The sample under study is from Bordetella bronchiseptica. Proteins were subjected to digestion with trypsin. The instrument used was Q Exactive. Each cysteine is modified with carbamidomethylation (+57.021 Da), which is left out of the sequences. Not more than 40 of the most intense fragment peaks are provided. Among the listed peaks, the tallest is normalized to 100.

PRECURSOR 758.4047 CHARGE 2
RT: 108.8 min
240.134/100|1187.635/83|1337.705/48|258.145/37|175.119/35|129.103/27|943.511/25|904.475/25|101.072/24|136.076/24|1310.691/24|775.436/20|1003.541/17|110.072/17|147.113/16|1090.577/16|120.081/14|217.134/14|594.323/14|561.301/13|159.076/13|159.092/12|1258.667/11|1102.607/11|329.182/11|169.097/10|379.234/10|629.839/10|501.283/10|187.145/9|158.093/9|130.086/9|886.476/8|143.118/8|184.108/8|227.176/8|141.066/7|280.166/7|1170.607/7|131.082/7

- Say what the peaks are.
  101.072 (imm. Q); 120.081 (imm. F); 129.103 (y1-H2O); 130.086 (y1-NH3); 131.082 (a2); 141.066 (b2-H2O); 147.113 (y1); 159.076 (b2); 159.092 (imm. W); 169.097 (internal-AP); 240.134 (b3-H2O); 258.145 (b3); 329.182 (b4); 501.283 (y4); 594.323 (y10^2); 629.839 (y11^2); 943.511 (y8); 1090.577 (y9); 1170.607 (y10-NH3); 1187.635 (y10); 1258.667 (y11)

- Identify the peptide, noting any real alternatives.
  * GTVAPFGQTRPAWK - 0.99